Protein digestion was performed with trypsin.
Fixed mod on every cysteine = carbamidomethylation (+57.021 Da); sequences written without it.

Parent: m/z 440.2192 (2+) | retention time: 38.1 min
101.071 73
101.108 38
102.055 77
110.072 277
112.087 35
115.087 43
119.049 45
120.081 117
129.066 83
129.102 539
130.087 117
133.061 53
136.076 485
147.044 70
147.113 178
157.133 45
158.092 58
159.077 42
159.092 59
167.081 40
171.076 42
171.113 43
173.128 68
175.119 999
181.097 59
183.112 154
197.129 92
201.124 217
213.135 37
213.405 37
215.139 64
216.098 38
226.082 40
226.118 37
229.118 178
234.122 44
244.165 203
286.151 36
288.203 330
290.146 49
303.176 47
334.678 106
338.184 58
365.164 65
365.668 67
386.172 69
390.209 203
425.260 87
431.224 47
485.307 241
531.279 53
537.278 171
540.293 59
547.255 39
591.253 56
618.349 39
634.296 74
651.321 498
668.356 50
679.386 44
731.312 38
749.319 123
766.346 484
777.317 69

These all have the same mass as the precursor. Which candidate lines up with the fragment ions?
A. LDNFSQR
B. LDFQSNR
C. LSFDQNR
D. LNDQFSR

The answer is A, LDNFSQR.

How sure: 0.99
What each peak is: 175.119 y1 | 303.176 y2 | 390.209 y3 | 537.278 y4 | 651.321 y5 | 766.346 y6 | 229.118 b2 | 158.092 y1-17 | 286.151 y2-17 | 634.296 y5-17 | 749.319 y6-17 | 201.124 a2 | 101.071 Imm-Q | 112.087 Imm-R-17 | 120.081 Imm-F